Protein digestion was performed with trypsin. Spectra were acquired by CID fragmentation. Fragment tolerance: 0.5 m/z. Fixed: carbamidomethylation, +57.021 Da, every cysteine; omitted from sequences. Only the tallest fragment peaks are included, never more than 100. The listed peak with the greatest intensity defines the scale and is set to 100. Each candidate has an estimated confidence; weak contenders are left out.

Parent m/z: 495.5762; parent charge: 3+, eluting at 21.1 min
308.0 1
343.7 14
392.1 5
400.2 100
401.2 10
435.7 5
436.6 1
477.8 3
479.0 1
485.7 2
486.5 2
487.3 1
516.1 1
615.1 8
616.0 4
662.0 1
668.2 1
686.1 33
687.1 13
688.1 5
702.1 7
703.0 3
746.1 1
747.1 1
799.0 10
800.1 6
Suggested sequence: KEEEVAPPAEEEK
Match probability: 90%
Modified residues: none
Chemical formula: C63H101N15O26
Precursor mass error: +1.7 ppm
Matched intensity: 87%
Backbone bonds with an ion: 3 of 12
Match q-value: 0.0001
Explained peaks: {"y_7^2": 400.2, "b_6": 686.1, "b_6^2": 343.7, "b_6 M+1": 687.1, "y_7": 799.0, "b_5": 615.1, "y_6": 702.1, "y_7 M+1": 800.1, "y_8^2": 435.7, "b_7^2": 392.1, "b_5 M+1": 616.0, "y_6 M+1": 703.0}